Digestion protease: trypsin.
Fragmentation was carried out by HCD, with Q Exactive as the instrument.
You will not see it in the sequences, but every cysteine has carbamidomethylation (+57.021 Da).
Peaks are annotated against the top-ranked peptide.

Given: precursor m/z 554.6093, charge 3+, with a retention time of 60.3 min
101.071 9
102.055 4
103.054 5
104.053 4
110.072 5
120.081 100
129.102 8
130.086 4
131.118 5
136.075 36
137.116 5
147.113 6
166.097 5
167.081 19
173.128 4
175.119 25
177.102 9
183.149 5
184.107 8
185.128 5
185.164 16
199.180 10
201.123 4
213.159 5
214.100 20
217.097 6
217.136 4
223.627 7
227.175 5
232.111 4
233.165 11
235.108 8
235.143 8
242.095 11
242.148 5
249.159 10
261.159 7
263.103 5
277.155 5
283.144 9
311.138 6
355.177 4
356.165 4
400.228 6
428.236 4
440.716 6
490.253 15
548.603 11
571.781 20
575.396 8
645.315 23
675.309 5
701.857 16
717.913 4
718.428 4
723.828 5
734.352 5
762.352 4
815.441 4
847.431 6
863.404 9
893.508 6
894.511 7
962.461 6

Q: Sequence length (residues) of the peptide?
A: A total of 13 residues.

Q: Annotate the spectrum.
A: 175.119 (y(1)), 223.627 (y(3)++), 440.716 (y(7)++), 490.253 (y(8)++), 571.781 (y(9)++), 645.315 (y(10)++), 701.857 (y(11)++), 428.236 (y(3)-H2O), 762.352 (y(6)-NH3), 863.404 (y(7)-NH3), 962.461 (y(8)-NH3), 242.095 (b(2)-H2O), 355.177 (b(3)-H2O), 356.165 (b(3)-NH3), 101.071 (a(1)), 232.111 (a(2)), 548.603 (precursor-H2O+++), 173.128 (internal VT-CO), 201.123 (internal VT), 233.165 (internal LF-CO), 235.108 (internal FD-CO), 261.159 (internal LF), 263.103 (internal FD), 283.144 (internal FY-CO), 311.138 (internal FY), 104.053 (imm(M)), 120.081 (imm(F)), 136.075 (imm(Y))

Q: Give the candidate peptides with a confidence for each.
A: QMLFYVTAFDRDR
Probability: 99%
Competing matches: none